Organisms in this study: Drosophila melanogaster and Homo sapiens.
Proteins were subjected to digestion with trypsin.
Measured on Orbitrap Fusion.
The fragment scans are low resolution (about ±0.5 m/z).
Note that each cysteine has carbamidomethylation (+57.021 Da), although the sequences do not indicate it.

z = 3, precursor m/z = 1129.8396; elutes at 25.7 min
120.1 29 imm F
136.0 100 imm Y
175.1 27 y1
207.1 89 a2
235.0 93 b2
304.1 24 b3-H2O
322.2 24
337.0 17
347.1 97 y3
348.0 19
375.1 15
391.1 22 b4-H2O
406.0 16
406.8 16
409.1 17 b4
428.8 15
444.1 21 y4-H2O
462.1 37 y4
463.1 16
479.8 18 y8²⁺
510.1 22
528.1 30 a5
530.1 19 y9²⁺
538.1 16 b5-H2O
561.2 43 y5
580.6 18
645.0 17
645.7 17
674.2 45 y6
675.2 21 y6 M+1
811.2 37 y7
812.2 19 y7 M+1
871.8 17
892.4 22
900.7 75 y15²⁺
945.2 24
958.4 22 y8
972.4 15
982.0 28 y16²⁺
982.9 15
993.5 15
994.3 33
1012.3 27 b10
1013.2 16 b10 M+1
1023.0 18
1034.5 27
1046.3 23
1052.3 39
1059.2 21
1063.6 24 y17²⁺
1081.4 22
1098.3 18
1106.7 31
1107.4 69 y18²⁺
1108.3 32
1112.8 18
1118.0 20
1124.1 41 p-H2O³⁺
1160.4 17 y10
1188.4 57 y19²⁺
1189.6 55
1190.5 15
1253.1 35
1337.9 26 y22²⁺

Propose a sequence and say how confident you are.
1. YASSFGTGIQYSYYHEEDETTFHLVDTAR: 0.99

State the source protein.
Eukaryotic translation initiation factor 3 subunit D-1 (eIF3d1, Q9VCK0, Drosophila melanogaster), residues 69 to 97.

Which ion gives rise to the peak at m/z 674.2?
The annotation at m/z 674.2 is y6, which stands for the last 6 residues (LVDTAR), charge 1+.